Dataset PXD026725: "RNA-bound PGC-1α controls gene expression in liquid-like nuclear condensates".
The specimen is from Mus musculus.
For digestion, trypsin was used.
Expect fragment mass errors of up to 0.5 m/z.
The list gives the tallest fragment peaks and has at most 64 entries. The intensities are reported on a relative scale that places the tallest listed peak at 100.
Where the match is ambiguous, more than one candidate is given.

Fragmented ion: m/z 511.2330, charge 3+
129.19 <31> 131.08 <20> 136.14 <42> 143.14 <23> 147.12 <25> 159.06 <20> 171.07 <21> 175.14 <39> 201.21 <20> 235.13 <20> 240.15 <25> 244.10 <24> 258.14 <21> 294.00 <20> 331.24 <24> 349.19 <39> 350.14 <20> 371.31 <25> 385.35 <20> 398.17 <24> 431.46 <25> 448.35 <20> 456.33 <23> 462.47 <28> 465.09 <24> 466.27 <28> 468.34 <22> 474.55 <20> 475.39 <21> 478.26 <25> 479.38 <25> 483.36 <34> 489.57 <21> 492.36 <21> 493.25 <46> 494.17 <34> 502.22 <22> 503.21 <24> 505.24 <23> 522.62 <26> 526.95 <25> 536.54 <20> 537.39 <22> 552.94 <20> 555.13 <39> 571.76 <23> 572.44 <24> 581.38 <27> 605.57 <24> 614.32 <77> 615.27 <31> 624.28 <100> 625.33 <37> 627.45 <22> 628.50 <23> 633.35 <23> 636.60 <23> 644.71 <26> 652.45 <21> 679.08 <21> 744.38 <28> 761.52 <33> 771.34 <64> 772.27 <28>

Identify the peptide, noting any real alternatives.
KEIQDFFDC(cam)SSR, secure

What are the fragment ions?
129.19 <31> [?] 131.08 <20> [?] 136.14 <42> [?] 143.14 <23> [?] 147.12 <25> [?] 159.06 <20> [?] 171.07 <21> [?] 175.14 <39> [y1+] 201.21 <20> [?] 235.13 <20> [?] 240.15 <25> [b2-H2O+] 244.10 <24> [?] 258.14 <21> [b2+] 294.00 <20> [?] 331.24 <24> [y3-H2O+] 349.19 <39> [y3+] 350.14 <20> [?] 371.31 <25> [b3+] 385.35 <20> [?] 398.17 <24> [?] 431.46 <25> [?] 448.35 <20> [?] 456.33 <23> [?] 462.47 <28> [?] 465.09 <24> [?] 466.27 <28> [?] 468.34 <22> [?] 474.55 <20> [?] 475.39 <21> [?] 478.26 <25> [?] 479.38 <25> [?] 483.36 <34> [?] 489.57 <21> [?] 492.36 <21> [?] 493.25 <46> [?] 494.17 <34> [?] 502.22 <22> [?] 503.21 <24> [?] 505.24 <23> [?] 522.62 <26> [?] 526.95 <25> [?] 536.54 <20> [?] 537.39 <22> [?] 552.94 <20> [?] 555.13 <39> [?] 571.76 <23> [?] 572.44 <24> [?] 581.38 <27> [y9++] 605.57 <24> [?] 614.32 <77> [b5+] 615.27 <31> [b5+ 13C] 624.28 <100> [y5+] 625.33 <37> [y5+ 13C] 627.45 <22> [?] 628.50 <23> [?] 633.35 <23> [?] 636.60 <23> [?] 644.71 <26> [?] 652.45 <21> [?] 679.08 <21> [?] 744.38 <28> [?] 761.52 <33> [b6+] 771.34 <64> [y6+] 772.27 <28> [y6+ 13C]

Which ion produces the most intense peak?
The annotation at m/z 624.28 is y5+, which stands for the last 5 residues (DCSSR), charge 1+.

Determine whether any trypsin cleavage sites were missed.
Cleavage did not occur after K1; the total is 1.

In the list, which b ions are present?
b2, b3, b5 and b6.